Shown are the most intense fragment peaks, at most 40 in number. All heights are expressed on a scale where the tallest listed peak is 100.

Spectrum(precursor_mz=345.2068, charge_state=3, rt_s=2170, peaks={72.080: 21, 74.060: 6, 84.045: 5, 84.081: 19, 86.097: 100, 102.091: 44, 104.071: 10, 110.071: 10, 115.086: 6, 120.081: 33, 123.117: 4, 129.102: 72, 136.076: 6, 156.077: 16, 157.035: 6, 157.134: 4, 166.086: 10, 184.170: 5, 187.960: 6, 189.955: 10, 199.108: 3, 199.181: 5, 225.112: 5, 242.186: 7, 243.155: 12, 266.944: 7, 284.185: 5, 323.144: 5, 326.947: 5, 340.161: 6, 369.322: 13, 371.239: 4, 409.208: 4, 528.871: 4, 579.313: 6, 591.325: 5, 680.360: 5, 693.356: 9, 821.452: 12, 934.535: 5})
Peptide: VIKGNIDKF
Conf.: confident
Chemical formula: C48H80N12O13
From protein: H(+)/Cl(-) exchange transporter 7 (CLCN7, P51798)
Protein's organism: Homo sapiens
Neutral mass: 1032.599 Da
Assigned peaks: 166.086 = y1; 409.208 = y3; 693.356 = y6; 821.452 = y7; 934.535 = y8; 72.080 = imm V; 84.081 = imm K-NH3; 86.097 = imm L/I; 120.081 = imm F

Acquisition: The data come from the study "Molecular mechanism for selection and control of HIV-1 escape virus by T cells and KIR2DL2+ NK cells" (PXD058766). The study's record names Homo sapiens and Human immunodeficiency virus 1. Experimental condition: strain: CD4.221-C*12:02; material: B lymphoblastoid cells; treatment: HIV-1 NL4-3 PolV472A infection; genotype: virus Pol V472A mutant; time: 3 days post infection; extract: HLA class I peptides (W6/32 immunoprecipitation); fraction: odd fraction pool. Enzyme: none (no digestion step). Run on Q Exactive HF.